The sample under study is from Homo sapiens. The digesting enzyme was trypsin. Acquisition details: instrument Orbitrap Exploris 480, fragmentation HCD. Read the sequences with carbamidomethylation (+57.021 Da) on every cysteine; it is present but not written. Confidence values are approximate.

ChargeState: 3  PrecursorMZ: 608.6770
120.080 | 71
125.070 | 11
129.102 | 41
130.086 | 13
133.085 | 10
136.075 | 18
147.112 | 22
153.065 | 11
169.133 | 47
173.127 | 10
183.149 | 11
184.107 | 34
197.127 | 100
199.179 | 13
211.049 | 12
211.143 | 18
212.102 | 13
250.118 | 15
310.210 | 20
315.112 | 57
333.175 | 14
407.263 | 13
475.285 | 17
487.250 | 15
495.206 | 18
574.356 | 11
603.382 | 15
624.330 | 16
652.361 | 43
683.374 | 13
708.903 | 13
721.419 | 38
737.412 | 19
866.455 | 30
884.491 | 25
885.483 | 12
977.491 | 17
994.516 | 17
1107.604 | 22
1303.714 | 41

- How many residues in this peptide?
  A total of 16 residues.

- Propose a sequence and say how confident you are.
  1. NPPVIPVLQEIYKGEK | 0.99

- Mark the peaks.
  147.11 y1; 333.18 y3; 624.33 y5; 737.41 y6; 866.46 y7; 994.52 y8; 1107.60 y9; 1303.71 y11; 652.36 y11(2+); 708.90 y12(2+); 212.10 b2; 129.10 y1-H2O; 130.09 y1-NH3; 977.49 y8-NH3; 184.11 a2; 310.21 internal PVI; 407.26 internal PPVI; 603.38 internal PPVIPV; 136.08 Y immonium